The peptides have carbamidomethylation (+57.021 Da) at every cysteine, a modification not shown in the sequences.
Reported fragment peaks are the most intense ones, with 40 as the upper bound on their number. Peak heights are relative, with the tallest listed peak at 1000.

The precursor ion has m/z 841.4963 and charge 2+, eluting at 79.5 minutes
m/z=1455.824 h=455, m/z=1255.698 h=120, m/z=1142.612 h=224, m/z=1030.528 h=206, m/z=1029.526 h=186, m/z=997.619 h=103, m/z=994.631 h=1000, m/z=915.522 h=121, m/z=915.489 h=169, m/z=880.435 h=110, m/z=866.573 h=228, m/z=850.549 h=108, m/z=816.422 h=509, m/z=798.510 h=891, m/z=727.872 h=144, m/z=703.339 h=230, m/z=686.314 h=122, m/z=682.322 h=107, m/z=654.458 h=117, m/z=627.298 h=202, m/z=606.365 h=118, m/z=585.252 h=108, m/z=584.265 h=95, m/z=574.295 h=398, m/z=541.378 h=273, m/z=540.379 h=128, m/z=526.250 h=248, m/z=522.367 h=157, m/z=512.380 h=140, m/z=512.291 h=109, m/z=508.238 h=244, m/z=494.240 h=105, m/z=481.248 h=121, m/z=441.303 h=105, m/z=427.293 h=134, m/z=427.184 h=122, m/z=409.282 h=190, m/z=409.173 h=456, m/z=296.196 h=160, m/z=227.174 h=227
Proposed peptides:
1) IIVTLLNVLEQNNAK	near certain, 99%
Molecular formula: C75H132N20O23; Mass error: +0.4 ppm; Intensity explained: 43%; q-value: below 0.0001
Peak labels: y7 (816.422), y13 (1455.824), y5 (574.295), y6 (703.339), b8 (866.573), b2 (227.174), y10 (1142.612), y9 13C (1030.528), b4-H2O (409.282), y9 (1029.526), y8 (915.489), b5-H2O (522.367), a5 (512.380), b4 (427.293), b5 (540.379), y6-NH3 (686.314), y11 (1255.698)

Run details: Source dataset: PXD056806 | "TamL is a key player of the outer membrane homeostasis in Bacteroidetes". The sample was prepared from Flavobacterium johnsoniae. Enzymatic digestion was performed using trypsin. These spectra were measured on timsTOF Pro.